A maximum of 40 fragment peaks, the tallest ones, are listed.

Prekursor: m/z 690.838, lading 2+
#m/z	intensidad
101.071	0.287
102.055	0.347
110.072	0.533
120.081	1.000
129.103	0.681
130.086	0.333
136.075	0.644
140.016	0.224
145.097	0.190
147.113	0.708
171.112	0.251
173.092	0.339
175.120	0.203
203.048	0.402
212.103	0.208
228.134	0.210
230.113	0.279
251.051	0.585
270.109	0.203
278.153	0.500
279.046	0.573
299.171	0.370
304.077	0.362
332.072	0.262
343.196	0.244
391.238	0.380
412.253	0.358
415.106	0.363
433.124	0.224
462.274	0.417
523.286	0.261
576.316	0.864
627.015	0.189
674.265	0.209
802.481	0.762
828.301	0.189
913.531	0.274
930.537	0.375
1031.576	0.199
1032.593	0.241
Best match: EC(mmts)ATQLINALMK
Certainty: 99%
Elemental formula: C57H101N15O18S3 | Matched intensity: 67% | Protein: Phenoloxidase subunit 1-like (LOC103506840, A0A3Q0IMZ9) | Protein positions: 132-143 | Stretches of unproven order: E1-C2
Matched peaks: Q immonium = 101.071, a1 = 102.055, y1-H2O = 129.103, y1-NH3 = 130.086, int(AT-CO) = 145.097, y1 = 147.113, int(AT) = 173.092, int(TQ-H2O) = 212.103, int(IN) = 228.134, int(TQ) = 230.113, a2 = 251.051, y2 = 278.153, b2 = 279.046, int(INA) = 299.171, b3-H2O = 332.072, int(TQL) = 343.196, y3 = 391.238, int(LINA) = 412.253, b4-H2O = 433.124, y4 = 462.274, y5 = 576.316, b6-H2O = 674.265, y7 = 802.481, y8-NH3 = 913.531, y8 = 930.537, y9 = 1031.576

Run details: The analysed material came from Diaphorina citri. The sample was digested using trypsin. MS instrument: Q Exactive.